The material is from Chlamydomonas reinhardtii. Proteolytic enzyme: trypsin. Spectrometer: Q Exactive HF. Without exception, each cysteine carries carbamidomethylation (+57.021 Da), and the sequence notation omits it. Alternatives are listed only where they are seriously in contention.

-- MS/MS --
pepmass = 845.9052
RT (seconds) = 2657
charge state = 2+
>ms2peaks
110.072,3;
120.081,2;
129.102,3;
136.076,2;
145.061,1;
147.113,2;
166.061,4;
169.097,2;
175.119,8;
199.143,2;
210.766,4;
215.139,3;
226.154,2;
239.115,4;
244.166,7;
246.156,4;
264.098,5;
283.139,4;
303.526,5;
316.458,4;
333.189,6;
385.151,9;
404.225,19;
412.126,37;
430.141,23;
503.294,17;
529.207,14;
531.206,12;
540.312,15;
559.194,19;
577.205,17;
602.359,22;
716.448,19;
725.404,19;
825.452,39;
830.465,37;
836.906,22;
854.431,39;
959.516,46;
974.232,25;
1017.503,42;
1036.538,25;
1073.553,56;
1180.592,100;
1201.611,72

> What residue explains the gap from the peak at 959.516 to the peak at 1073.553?
Here the gap is 114.037, a match for asparagine (N) with its residue mass of 114.043.

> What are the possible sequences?
1) [-17.0265]-QFSGSGANEDIVVASAR (confidence 99%)

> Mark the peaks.
175.119 [y1], 246.156 [y2], 333.189 [y3], 404.225 [y4], 503.294 [y5], 602.359 [y6], 830.465 [y8], 959.516 [y9], 1073.553 [y10], 1201.611 [y12], 385.151 [b4-H2O], 529.207 [b6-H2O], 836.906 [p-H2O++], 145.061 [int(SG)], 199.143 [int(VV)], 120.081 [F immonium]

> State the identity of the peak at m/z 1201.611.
Identity of m/z 1201.611: y12 - the last 12 residues (GANEDIVVASAR), charge 1+.